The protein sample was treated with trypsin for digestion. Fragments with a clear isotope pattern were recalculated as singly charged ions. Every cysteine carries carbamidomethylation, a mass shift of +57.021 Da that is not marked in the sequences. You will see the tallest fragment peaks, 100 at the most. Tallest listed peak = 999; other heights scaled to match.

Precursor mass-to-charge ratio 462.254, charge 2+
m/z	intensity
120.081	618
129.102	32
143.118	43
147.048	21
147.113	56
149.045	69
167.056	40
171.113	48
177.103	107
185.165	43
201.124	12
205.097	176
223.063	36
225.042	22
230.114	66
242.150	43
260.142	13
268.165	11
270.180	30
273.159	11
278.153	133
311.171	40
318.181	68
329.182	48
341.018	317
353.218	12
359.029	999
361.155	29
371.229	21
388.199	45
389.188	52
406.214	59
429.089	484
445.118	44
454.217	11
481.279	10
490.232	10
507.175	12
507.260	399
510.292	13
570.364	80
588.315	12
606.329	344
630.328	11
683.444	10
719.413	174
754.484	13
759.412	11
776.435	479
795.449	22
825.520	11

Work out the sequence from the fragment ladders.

The precursor's neutral mass is 922.493 Da, given m/z 462.254 and charge 2+.

y ladder (C-terminus first), start = water + proton (19.018):
y1 147.113: +128.095 = K
y2 278.153: +131.040 = M
y3 406.214: +128.061 = Q
y4 507.260: +101.046 = T
y5 606.329: +99.069 = V
y6 719.413: +113.084 = L/I
y7 776.435: +57.022 = G
The whole peptide (MH+) lies 147.07 above the last y ion, matching F

b ladder from the N-terminus, baseline proton = 1.007:
b2 205.097: +204.090 = a gap consistent with F + G
b3 318.181: +113.084 = L/I

Spectrum assigned to FGLVTQMK (calc. 922.495 Da). Note that the steps do not separate L from I.

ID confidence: 99%
Ions assigned: {"imm. F": 120.081, "y1-H2O+": 129.102, "int(GL-CO)": 143.118, "y1+": 147.113, "int(GL)": 171.113, "a2+": 177.103, "int(VT)": 201.124, "b2+": 205.097, "int(TQ)": 230.114, "y2-H2O+": 260.142, "int(GLV)": 270.180, "y2+": 278.153, "int(VTQ-H2O)": 311.171, "b3+": 318.181, "int(VTQ)": 329.182, "int(TQM)": 361.155, "int(GLVT)": 371.229, "y3-H2O+": 388.199, "y3-NH3+": 389.188, "y3+": 406.214, "y4-NH3+": 490.232, "y4+": 507.260, "y5-H2O+": 588.315, "y5+": 606.329, "y6+": 719.413, "y7-NH3+": 759.412, "y7+": 776.435}